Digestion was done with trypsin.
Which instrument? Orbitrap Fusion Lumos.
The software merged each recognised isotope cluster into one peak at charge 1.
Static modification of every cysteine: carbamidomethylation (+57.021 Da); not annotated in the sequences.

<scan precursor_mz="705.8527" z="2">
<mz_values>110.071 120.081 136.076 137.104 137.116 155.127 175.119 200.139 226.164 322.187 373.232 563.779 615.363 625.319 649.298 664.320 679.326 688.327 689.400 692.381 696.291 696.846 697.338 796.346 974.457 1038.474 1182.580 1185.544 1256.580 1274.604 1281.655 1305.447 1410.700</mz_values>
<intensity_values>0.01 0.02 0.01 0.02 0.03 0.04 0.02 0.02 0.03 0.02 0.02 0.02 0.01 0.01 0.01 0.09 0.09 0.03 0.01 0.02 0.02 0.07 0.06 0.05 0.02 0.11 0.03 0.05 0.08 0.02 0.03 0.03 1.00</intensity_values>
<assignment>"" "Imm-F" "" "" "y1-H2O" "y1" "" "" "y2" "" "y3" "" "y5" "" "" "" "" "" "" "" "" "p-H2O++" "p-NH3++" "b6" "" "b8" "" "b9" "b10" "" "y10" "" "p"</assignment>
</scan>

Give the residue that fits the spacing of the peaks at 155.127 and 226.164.
Gap 71.037: alanine (A), residue mass 71.037.

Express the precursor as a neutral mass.
1409.691 Da, which is the difference m/z − 1.00728 multiplied by 2.

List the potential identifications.
ER(+10)EQQDLEFAK(+8) (prob. 99%)

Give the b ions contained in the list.
b6, b8, b9 and b10.

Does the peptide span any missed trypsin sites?
Count: 0.

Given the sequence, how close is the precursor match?
Theory gives m/z 705.8526; the error is then +0.2 ppm.

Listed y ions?
y1, y2, y3, y5 and y10.